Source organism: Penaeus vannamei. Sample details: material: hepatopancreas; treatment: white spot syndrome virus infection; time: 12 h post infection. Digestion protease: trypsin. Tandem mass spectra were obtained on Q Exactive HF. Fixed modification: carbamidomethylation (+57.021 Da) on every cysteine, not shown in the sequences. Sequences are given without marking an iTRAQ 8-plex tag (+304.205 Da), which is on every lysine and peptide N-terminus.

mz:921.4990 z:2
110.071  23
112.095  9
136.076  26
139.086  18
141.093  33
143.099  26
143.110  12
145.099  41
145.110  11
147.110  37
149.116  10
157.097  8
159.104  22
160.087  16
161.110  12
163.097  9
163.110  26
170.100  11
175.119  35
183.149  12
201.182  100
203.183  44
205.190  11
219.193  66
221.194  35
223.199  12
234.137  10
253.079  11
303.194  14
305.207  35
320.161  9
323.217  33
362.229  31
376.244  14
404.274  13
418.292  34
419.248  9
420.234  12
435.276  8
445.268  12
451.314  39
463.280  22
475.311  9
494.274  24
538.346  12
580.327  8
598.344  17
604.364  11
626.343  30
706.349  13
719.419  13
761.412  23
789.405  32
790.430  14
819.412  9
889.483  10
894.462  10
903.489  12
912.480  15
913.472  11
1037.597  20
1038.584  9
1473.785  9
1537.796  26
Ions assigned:
ion	m/z
immonium Y	136.076
b1	362.229
a2	435.276
b2-H2O	445.268
y1	451.314
b2	463.280
y2	538.346
a3	598.344
b3	626.343
a4	761.412
b4	789.405
parent-H2O 2+	912.480
Possible identities:
#1 GTYYPLTGM[Oxidation]SK (confidence 0.99)
Modifications: oxidation on M9
Chemical formula: C69[13C]14H132N18[15N]2O24S
Theoretical neutral mass: 1840.9854 Da
Matched intensity: 20%